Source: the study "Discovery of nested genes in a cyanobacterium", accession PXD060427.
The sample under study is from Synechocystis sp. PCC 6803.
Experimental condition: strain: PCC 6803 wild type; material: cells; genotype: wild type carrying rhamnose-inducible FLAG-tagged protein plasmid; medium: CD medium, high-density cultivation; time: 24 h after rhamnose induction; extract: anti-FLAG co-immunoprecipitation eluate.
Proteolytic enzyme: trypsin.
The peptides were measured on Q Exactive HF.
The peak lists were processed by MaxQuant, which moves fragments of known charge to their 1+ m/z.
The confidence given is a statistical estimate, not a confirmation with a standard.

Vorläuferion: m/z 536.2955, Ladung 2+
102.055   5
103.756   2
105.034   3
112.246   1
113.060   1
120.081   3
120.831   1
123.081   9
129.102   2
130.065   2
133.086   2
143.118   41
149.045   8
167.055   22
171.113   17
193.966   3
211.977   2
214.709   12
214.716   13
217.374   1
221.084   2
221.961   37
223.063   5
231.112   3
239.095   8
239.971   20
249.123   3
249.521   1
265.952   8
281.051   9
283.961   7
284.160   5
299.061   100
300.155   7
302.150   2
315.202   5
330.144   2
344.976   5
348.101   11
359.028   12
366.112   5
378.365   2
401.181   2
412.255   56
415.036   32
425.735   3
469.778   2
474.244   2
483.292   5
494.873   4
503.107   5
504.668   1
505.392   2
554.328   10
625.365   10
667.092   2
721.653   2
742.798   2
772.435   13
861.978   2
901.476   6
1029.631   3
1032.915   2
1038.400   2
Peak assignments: 102.055 (imm. E); 120.081 (imm. F); 129.102 (y1-H2O); 143.118 (a2); 171.113 (b2); 300.155 (b3); 315.202 (y3); 412.255 (y4); 483.292 (y5); 554.328 (y6); 625.365 (y7); 772.435 (y8); 901.476 (y9)
Peptide call: GIEFAAAPPAK
Probability correct: 99%
Molecular formula: C50H78N12O14 | Monoisotopic mass: 1070.5760 Da | Mass error: +0.4 ppm | Bond coverage: 7 of 10 | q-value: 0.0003 | Species: Synechocystis sp.